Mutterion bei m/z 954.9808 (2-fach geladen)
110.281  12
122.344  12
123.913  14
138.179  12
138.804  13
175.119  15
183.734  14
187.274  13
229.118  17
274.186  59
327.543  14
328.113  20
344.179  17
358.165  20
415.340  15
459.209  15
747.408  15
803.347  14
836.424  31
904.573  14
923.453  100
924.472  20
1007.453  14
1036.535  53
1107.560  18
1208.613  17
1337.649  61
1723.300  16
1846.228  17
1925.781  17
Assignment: IDETIETAISGYVQDVR (confident, 99%)
Mods: none
Molecular formula: C82H133N21O31
Calculated mass: 1907.9476 Da
Precursor error: -0.3 ppm
Matched intensity: 61%
Bond coverage: 11 of 16
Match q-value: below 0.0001
From protein: 3-methyl-2-oxobutanoate hydroxymethyltransferase (panB, P52996)
Precursor neutral mass: 1907.947 Da
Residues the ladder does not order: I1-D2, G11-D15
Annotation: 175.119: y1; 229.118: b2; 274.186: y2; 344.179: internal ETI; 358.165: b3; 459.209: b4; 836.424: y7; 923.453: y8; 1036.535: y9; 1107.560: y10; 1208.613: y11; 1337.649: y12

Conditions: Organism: Bacillus subtilis subsp. subtilis str. 168. Sample details: strain: 168. The digestion used trypsin. Measured on Q Exactive.